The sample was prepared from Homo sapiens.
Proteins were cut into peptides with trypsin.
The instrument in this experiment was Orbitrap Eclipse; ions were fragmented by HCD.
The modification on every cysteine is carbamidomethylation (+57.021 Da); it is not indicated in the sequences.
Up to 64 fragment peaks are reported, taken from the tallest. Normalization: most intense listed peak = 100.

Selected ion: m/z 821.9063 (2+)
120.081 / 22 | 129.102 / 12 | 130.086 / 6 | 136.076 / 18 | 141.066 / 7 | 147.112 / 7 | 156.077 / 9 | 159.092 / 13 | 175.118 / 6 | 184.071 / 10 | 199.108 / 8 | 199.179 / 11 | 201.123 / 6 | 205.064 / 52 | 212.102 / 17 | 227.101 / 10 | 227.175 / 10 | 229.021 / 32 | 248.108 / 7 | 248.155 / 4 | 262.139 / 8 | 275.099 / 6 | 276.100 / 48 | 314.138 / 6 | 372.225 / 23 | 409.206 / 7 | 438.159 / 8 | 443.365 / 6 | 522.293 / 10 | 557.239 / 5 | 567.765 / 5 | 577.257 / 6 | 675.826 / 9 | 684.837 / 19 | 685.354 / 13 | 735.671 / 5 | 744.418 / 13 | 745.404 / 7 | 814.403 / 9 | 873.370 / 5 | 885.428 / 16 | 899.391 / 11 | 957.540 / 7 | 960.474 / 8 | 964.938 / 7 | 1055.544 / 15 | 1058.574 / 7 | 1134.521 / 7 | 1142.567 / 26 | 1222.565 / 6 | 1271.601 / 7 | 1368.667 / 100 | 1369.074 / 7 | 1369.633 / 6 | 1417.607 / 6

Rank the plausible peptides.
[Gln->pyro-Glu]-QNDPFTNVTASLPQK (secure)

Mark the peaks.
| m/z | ion |
|---|---|
| 147.112 | y1 |
| 372.225 | y3 |
| 744.418 | y7 |
| 957.540 | y9 |
| 1058.574 | y10 |
| 438.159 | b4 |
| 899.391 | b8 |
| 1271.601 | b12 |
| 1368.667 | b13 |
| 129.102 | y1-H2O |
| 130.086 | y1-NH3 |
| 120.081 | imm(F) |
Another precursor seems to contribute: M[Oxidation]GAPESGLAEYLFDK (2+, m/z 822.38): b2 205.064, y2 262.139, b3 276.100, y3 409.206, y4 522.293, y5 685.354, y6 814.403, y9 1055.544